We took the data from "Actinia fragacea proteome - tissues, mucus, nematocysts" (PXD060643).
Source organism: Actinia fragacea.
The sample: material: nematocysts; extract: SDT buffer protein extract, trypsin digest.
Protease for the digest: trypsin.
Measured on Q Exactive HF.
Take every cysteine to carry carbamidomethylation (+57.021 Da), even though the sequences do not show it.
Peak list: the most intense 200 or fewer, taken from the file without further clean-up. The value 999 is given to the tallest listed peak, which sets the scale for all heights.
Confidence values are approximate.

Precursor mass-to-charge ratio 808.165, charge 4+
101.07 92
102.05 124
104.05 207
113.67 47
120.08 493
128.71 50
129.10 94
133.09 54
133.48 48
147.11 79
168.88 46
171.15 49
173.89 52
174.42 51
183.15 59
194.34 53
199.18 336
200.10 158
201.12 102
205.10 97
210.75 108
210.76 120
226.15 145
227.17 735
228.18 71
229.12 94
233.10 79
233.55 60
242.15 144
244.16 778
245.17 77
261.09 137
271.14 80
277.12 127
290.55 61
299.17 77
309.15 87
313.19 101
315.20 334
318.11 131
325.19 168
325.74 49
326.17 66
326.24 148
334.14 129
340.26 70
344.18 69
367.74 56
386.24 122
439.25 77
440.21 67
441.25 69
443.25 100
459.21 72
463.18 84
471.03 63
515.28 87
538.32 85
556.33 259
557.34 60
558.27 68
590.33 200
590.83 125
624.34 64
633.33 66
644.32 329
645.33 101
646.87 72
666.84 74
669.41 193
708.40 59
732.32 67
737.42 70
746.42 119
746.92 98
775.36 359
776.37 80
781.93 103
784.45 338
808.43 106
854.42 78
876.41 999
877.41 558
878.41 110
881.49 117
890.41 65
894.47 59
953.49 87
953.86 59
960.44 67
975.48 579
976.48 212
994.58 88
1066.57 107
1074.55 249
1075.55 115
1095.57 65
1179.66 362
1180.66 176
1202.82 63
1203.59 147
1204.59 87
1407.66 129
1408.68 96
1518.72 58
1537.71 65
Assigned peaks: 876.41 y8+, 244.16 y2+, 227.17 b2+, 975.48 y9+, 877.41 y8+ 13C, 120.08 immonium F, 1179.66 b11+, 775.36 y7+, 784.45 b7+, 199.18 a2+, 315.20 y3+, 644.32 y6+, 556.33 b5+, 1074.55 y10+, 976.48 y9+ 13C, 104.05 immonium M, 669.41 b6+, 1180.66 b11+ 13C, 325.19 internal PIN, 200.10 internal QA, 326.24 b3+, 1203.59 y11+, 226.15 y2-H2O+, 242.15 internal LQ, 261.09 internal ME, 318.11 internal MEG, 334.14 internal EGF, 1407.66 y13+, 277.12 internal FE, 102.05 immonium E, 386.24 y4+, 881.49 b8+, 1075.55 y10+ 13C, 878.41 y8+ 13C2, 201.12 internal VT, 645.33 y6+ 13C, 313.19 internal ALQ, 443.25 internal LVTE, 205.10 internal GF, 129.10 y1-H2O+, 229.12 internal ID, 101.07 immonium Q, 994.58 b9+, 515.28 y5+, 1204.59 y11+ 13C, 538.32 b5-H2O+, 463.18 internal EGFE, 271.14 internal QAA, 776.37 y7+ 13C, 147.11 y1+, 233.10 internal TM, 439.25 internal IDPI, 245.17 y2+ 13C, 299.17 internal INA, 459.21 internal TEID, 228.18 b2+ 13C, 344.18 internal TEI, 440.21 internal DPIN, 960.44 y18-H2O++, 326.17 internal IDP, 557.34 b5+ 13C
Top candidate: ILVTEIDPINALQAAMEGFEVVTMEEAAPK, 0.99
Chemical formula: C143H233N33O47S2
Monoisotopic mass: 3228.6298 Da
Intensity explained: 78%
Backbone bonds with an ion: 20 of 29
Neutral mass: 3228.631 Da